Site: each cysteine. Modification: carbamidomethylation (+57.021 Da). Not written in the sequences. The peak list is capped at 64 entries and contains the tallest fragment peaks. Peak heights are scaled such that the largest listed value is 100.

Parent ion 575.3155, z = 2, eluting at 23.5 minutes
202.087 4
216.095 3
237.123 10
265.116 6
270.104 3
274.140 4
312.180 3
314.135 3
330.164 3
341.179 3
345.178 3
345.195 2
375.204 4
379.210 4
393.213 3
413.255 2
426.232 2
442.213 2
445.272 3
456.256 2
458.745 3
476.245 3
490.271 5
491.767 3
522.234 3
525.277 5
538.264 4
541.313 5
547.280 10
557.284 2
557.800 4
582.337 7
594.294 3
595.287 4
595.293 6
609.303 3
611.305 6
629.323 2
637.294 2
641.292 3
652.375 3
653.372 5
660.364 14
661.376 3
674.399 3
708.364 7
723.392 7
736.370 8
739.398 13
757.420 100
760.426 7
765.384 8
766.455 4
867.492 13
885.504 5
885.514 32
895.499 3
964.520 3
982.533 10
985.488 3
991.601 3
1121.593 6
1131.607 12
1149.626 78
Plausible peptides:
1) YTKPLANQSK, probability 0.99
Mods: none | Precursor mass error: -2.2 ppm | Share of listed intensity explained: 61% | Bond coverage: 6 of 9 | From protein: TonB-dependent receptor (CCNA_00858, A0A0H3C6P3) | Location: 373-382 | Taxon: Caulobacter vibrioides | Order not shown by the fragments: Y1-T2, N7-Q8, S9-K10
Fragment matches:
* 216.095 = internal QS
* 237.123 = a(2)
* 265.116 = b(2)
* 274.140 = y(5) 2+
* 345.178 = y(3)-NH3
* 375.204 = b(3)-H2O
* 379.210 = y(7) 2+
* 393.213 = b(3)
* 458.745 = b(8) 2+
* 476.245 = y(4)
* 490.271 = b(4)
* 547.280 = y(5)
* 660.364 = y(6)
* 674.399 = b(6)
* 739.398 = y(7)-H2O
* 757.420 = y(7)
* 867.492 = y(8)-H2O
* 885.514 = y(8)
* 1149.626 = precursor

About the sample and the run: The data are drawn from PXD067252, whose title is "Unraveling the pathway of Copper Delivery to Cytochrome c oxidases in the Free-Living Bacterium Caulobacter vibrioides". This sample is of Caulobacter vibrioides NA1000 origin. The sample: strain: NA1000; material: whole cells. Enzymatic digestion was performed using trypsin. The data come from timsTOF Pro.